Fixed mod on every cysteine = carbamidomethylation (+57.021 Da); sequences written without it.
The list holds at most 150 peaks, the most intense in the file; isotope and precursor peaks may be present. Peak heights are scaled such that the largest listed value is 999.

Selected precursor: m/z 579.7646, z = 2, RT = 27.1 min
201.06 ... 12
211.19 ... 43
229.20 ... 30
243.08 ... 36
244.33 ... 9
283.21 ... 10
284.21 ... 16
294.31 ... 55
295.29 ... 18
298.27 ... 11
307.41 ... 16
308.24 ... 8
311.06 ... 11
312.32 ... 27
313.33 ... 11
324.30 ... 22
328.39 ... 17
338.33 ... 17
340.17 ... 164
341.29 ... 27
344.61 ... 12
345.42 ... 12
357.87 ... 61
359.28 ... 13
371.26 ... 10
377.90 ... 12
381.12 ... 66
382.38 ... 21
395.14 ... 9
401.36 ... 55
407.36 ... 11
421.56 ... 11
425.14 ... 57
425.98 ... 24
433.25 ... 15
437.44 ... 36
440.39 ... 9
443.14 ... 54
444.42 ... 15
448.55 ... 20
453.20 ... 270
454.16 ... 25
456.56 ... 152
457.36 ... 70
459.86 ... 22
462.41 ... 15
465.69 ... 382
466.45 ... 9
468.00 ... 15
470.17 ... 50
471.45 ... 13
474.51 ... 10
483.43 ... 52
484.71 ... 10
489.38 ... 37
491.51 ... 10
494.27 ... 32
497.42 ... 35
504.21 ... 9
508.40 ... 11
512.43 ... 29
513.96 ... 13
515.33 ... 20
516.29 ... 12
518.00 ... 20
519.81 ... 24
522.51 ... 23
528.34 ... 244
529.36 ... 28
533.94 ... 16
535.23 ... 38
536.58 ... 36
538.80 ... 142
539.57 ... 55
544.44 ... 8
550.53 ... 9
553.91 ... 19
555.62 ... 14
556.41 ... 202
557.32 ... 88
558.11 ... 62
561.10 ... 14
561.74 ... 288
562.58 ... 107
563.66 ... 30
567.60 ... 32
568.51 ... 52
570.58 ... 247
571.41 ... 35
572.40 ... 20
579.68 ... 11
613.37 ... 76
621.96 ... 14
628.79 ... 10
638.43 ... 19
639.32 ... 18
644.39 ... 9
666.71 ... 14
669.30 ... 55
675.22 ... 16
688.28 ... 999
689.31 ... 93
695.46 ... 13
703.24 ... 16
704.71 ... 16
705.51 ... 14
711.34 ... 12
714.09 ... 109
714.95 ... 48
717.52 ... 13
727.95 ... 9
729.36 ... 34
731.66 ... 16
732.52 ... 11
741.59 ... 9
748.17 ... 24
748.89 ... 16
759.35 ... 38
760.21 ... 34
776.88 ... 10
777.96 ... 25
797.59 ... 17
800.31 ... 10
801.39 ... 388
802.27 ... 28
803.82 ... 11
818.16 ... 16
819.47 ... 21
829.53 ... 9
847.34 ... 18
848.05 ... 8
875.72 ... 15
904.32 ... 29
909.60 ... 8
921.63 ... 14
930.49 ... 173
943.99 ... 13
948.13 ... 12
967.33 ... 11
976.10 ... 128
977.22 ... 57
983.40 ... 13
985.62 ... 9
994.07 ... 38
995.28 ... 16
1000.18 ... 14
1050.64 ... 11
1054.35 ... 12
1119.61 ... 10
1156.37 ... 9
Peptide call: EVELCM[Oxidation]SFK
How sure: secure, 99%
Elemental formula: C49H79N11O17S2 | Matched intensity: 46% | Bond coverage: 6 of 8 | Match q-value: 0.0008 | Protein match: fructose-bisphosphatase (Tb09.211.0540, Q38EA4) | Protein positions: 326-334 | Species: Trypanosoma brucei | Residues the ladder does not order: E1-V2, F8-K9
Ion assignments:
ion	m/z
y2	294.31
y3	381.12
y4	528.34
y5	688.28
y6	801.39
y7	930.49
y7 2+	465.69
b2	229.20
b2-H2O	211.19
b3-H2O	340.17
b4-H2O	453.20
b5-H2O	613.37
parent-H2O 2+	570.58
b4-H2O M+1	454.16
y4 M+1	529.36
y5 M+1	689.31
y6 M+1	802.27

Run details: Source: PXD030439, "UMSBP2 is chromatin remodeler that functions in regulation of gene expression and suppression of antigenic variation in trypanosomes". The analysed material came from Trypanosoma brucei. Sample details: material: cell lysate; treatment: affinity pull-down with TbUMSBP2 bait; extract: high-salt eluate, SDS-PAGE gel band, tryptic digest. Proteins were cut into peptides with trypsin. The instrument was LTQ Orbitrap, and the fragmentation method was CID. Fragment tolerance: 0.5 m/z.